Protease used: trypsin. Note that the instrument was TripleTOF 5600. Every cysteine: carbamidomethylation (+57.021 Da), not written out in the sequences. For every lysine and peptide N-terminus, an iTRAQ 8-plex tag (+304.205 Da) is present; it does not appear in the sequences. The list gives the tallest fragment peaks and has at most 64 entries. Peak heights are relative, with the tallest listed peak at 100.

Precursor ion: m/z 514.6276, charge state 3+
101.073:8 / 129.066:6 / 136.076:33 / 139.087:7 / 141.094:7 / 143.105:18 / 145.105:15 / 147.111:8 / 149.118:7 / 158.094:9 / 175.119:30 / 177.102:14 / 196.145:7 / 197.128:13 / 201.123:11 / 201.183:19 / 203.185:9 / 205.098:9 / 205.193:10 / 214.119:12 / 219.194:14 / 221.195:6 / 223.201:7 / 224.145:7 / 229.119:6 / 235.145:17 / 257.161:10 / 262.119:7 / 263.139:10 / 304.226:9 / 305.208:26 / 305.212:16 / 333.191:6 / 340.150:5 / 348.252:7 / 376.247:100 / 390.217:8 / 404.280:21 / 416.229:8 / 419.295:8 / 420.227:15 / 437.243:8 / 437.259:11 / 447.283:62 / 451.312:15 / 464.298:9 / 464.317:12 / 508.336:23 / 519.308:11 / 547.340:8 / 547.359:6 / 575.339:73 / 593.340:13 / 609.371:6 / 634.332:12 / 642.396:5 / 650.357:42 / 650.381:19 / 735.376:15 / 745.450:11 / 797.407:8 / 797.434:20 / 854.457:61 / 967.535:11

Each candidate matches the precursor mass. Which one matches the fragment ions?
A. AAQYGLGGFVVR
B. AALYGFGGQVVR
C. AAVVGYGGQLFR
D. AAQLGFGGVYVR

It's D: AAQLGFGGVYVR.

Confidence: very high, 99%
Peak assignments: 175.119 y1 | 437.243 y3 | 593.340 y5 | 650.357 y6 | 797.434 y7 | 854.457 y8 | 967.535 y9 | 376.247 b1 | 447.283 b2 | 575.339 b3 | 745.450 b5 | 158.094 y1-NH3 | 257.161 y2-NH3 | 420.227 y3-NH3 | 348.252 a1 | 419.295 a2 | 547.359 a3 | 177.102 int GF-CO | 205.098 int GF | 214.119 int GGV | 235.145 int VY-CO | 262.119 int GFG | 263.139 int VY | 136.076 Y immonium | 305.212 intact tag